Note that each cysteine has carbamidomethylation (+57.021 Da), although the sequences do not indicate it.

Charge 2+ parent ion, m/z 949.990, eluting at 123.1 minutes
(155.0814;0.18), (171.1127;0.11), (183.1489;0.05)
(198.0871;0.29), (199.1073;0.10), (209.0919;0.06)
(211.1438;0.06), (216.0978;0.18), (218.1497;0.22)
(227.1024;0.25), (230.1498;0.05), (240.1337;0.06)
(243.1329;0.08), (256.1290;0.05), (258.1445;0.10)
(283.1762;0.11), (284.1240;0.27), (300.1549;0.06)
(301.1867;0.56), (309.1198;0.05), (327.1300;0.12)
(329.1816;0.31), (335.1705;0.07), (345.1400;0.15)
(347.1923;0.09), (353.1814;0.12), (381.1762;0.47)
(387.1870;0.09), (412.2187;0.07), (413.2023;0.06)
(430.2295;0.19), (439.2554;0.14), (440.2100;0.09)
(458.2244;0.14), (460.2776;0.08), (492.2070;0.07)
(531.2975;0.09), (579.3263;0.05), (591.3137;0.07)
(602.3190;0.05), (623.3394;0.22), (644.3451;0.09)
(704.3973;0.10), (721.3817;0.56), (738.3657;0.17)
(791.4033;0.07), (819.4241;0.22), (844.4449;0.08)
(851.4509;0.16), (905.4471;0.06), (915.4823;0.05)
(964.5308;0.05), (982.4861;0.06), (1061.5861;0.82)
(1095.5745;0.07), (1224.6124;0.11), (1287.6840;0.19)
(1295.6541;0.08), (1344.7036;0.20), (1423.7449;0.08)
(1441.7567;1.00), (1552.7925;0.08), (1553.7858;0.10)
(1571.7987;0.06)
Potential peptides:
1. ASGIEPGPEPLLDYLEAK (prob. 99%)
Modifications: none
Chemical formula: C86H135N19O29
Monoisotopic mass: 1897.9673 Da
Cleavages seen: 13 of 17
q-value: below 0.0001
Organism: Ruegeria pomeroyi
Order not shown by the fragments: A1-G3, P8-E9, A17-K18
Peak labels: 155.0814 -> PG internal, 171.1127 -> GI internal, 183.1489 -> PL-CO internal, 198.0871 -> b3-H2O, 199.1073 -> EP-CO internal, 209.0919 -> EP-H2O internal, 211.1438 -> PL internal, 216.0978 -> b3, 218.1497 -> y2, 227.1024 -> EP internal, 240.1337 -> SGI-H2O internal, 243.1329 -> IE internal, 258.1445 -> SGI internal, 284.1240 -> EPG internal, 300.1549 -> GIE internal, 301.1867 -> a4, 329.1816 -> b4, 347.1923 -> y3, 381.1762 -> EPGP internal, 387.1870 -> SGIE internal, 430.2295 -> a5, 439.2554 -> PLLD internal, 440.2100 -> b5-H2O, 458.2244 -> b5, 460.2776 -> y4, 531.2975 -> y9 2+, 591.3137 -> PGPEPL internal, 602.3190 -> PLLDY internal, 623.3394 -> y5, 644.3451 -> y11 2+, 721.3817 -> y13 2+, 738.3657 -> y6, 851.4509 -> y7, 964.5308 -> y8, 1061.5861 -> y9, 1287.6840 -> y11, 1344.7036 -> y12, 1423.7449 -> y13-H2O, 1441.7567 -> y13, 1552.7925 -> b15, 1553.7858 -> y14-NH3

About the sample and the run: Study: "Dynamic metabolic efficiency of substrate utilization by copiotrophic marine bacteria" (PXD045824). The study covers Alteromonas macleodii and Ruegeria pomeroyi DSS-3. Sample details: strain: DSS-3; material: cells; medium: glucose + acetate. Peptides were generated by digestion with trypsin. The instrument used was Orbitrap Fusion.